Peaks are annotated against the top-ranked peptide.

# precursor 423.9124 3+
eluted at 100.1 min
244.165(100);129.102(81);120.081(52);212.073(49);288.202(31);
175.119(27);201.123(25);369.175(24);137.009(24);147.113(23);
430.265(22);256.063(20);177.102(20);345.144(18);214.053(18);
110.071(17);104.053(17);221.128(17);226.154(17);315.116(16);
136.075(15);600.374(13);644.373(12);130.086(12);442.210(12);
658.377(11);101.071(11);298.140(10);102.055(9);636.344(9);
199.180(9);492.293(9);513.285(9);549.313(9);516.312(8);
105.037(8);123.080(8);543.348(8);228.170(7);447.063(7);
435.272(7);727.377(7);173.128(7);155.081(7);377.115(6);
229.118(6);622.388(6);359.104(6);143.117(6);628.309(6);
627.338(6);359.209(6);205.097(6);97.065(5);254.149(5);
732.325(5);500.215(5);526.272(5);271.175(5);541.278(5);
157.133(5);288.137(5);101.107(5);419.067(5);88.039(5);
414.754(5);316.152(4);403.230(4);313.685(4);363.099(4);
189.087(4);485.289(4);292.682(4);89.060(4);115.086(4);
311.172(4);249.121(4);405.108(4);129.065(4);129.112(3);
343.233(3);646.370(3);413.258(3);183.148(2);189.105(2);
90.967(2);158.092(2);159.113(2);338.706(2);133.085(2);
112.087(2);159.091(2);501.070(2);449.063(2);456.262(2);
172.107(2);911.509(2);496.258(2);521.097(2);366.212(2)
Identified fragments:
147.113: y1
244.165: y2
343.233: y3
430.265: y4
543.348: y5
658.377: y6
911.509: y9
228.170: b2
359.209: b3
456.262: b4
513.285: b5
727.377: b7
129.102: y1-H2O
130.086: y1-NH3
226.154: y2-H2O
496.258: b5-NH3
485.289: a5
254.149: int. PGV
298.140: int. DIS-H2O
316.152: int. DIS
369.175: int. PGVD
88.039: imm(D)
101.107: imm(K)
104.053: imm(M)
Top candidate: VKMPGVDISVPK
How sure: firm
Mods: none | Theoretical neutral mass: 1268.7162 Da | Matched intensity: 36% | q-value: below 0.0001 | Precursor neutral mass: 1268.715 Da

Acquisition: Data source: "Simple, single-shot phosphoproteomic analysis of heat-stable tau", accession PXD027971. Organisms in this study: Macaca mulatta and Rattus norvegicus. Recorded for this sample: material: dorsolateral prefrontal cortex; time: 25.3 years of age; age group: aged; extract: heat-stable fraction, total lysate (unenriched). Proteins were digested with trypsin. The instrument was Q Exactive.